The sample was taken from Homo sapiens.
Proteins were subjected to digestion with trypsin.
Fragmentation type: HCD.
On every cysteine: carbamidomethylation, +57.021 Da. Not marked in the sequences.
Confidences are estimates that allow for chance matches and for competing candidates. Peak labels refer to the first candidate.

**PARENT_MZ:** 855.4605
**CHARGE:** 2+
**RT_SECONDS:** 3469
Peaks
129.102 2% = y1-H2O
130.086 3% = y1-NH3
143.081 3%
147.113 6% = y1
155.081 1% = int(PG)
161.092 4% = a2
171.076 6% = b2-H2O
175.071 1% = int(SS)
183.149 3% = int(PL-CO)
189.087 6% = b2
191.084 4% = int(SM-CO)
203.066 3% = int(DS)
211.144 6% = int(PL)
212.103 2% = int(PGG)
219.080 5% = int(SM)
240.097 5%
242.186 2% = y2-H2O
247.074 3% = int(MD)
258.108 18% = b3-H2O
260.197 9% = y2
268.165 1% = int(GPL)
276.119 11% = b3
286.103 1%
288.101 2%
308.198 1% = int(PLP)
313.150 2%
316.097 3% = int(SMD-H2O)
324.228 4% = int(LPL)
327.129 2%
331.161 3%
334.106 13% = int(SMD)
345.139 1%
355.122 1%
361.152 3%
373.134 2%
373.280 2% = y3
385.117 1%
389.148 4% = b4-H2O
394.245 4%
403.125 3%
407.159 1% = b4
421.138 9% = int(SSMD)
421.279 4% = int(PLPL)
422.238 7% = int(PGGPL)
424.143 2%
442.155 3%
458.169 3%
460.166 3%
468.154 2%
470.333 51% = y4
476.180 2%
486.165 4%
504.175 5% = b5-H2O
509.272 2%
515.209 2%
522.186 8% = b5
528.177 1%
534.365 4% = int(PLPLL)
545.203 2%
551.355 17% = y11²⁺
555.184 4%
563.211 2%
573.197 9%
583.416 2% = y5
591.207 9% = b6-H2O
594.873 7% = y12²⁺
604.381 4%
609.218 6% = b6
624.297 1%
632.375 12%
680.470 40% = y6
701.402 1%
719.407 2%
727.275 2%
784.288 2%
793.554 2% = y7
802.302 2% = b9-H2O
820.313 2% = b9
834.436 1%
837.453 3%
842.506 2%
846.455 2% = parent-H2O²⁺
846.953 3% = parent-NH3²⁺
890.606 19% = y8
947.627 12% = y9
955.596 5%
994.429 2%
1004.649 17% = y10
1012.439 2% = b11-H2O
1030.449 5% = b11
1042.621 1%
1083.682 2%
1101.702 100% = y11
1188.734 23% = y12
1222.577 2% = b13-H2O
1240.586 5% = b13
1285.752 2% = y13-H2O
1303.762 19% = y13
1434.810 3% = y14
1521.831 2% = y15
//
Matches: {"TSSMDSPGGPLPLPLLK": 0.99}
Calculated mass: 1708.9070 Da
Bond coverage: 15 of 16
Source protein: Amyloid-beta A4 precursor protein-binding family B member 3 (APBB3, O95704)
Location: 438-454
Measured neutral mass: 1708.906 Da